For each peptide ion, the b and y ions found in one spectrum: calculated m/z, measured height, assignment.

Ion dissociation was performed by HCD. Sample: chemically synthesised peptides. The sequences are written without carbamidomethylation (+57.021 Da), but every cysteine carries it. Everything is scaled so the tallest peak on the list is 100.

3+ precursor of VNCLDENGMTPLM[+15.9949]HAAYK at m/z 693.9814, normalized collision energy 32
peak 147.113 / 43.2 [y1]
peak 214.119 / 64.4 [b2]
peak 310.176 / 24.2 [y2]
peak 374.149 / 43.9 [b3]
peak 381.213 / 21.9 [y3]
peak 425.218 / 2.4 [y7++]
peak 452.250 / 17.2 [y4]
peak 473.744 / 49.1 [y8++]
peak 524.268 / 19.4 [y9++]
peak 589.309 / 27.9 [y5]
peak 618.299 / 9.4 [y11++]
peak 675.321 / 9.4 [y12++]
peak 736.345 / 20.5 [y6]
peak 739.842 / 6.5 [y13++]
peak 797.355 / 21.0 [y14++]
peak 849.429 / 10.7 [y7]
peak 853.897 / 11.6 [y15++]
peak 902.367 / 10.3 [b8]
peak 933.913 / 9.3 [y16++]
peak 946.482 / 100.0 [y8]
peak 990.934 / 2.6 [y17++]
peak 1047.529 / 34.4 [y9]
peak 1178.570 / 5.1 [y10]
peak 1235.591 / 12.7 [y11]
peak 1349.634 / 4.7 [y12]
peak 1593.704 / 2.7 [y14]

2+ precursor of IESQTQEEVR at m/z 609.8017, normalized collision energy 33
peak 175.119 / 13.5 [y1]
peak 243.134 / 47.6 [b2]
peak 274.187 / 18.0 [y2]
peak 330.166 / 6.5 [b3]
peak 330.669 / 0.9 [y5++]
peak 381.193 / 1.4 [y6++]
peak 403.230 / 10.3 [y3]
peak 445.222 / 2.1 [y7++]
peak 458.225 / 1.5 [b4]
peak 488.738 / 1.9 [y8++]
peak 532.273 / 20.5 [y4]
peak 553.260 / 2.5 [y9++]
peak 559.272 / 1.0 [b5]
peak 660.331 / 26.0 [y5]
peak 761.379 / 83.7 [y6]
peak 889.437 / 18.4 [y7]
peak 976.469 / 100.0 [y8]
peak 1105.512 / 27.7 [y9]

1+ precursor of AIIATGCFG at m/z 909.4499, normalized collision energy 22
peak 185.128 / 4.0 [b2]
peak 298.213 / 16.2 [b3]
peak 369.250 / 27.7 [b4]
peak 383.138 / 20.4 [y3]
peak 470.297 / 50.1 [b5]
peak 527.319 / 28.6 [b6]
peak 541.208 / 100.0 [y5]
peak 612.245 / 98.2 [y6]
peak 687.349 / 86.4 [b7]
peak 725.329 / 52.9 [y7]
peak 834.418 / 84.9 [b8]

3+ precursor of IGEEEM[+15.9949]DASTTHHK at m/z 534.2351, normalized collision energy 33
peak 147.113 / 7.5 [y1]
peak 171.113 / 19.9 [b2]
peak 261.643 / 0.9 [y4++]
peak 284.172 / 18.7 [y2]
peak 300.155 / 5.4 [b3]
peak 312.167 / 1.7 [y5++]
peak 355.683 / 3.9 [y6++]
peak 391.201 / 4.4 [y7++]
peak 421.231 / 8.0 [y3]
peak 429.198 / 3.0 [b4]
peak 448.715 / 3.0 [y8++]
peak 522.232 / 6.3 [y9++]
peak 522.278 / 5.3 [y4]
peak 558.241 / 2.9 [b5]
peak 586.754 / 12.4 [y10++]
peak 623.326 / 13.9 [y5]
peak 651.275 / 15.8 [y11++]
peak 705.276 / 2.1 [b6]
peak 710.358 / 34.2 [y6]
peak 715.796 / 12.9 [y12++]
peak 727.796 / 0.9 [b13++]
peak 744.307 / 100.0 [y13++]
peak 781.395 / 15.5 [y7]
peak 820.303 / 9.8 [b7]
peak 891.340 / 0.8 [b8]
peak 896.422 / 16.8 [y8]
peak 1043.458 / 6.1 [y9]
peak 1172.500 / 2.1 [y10]
peak 1301.543 / 1.1 [y11]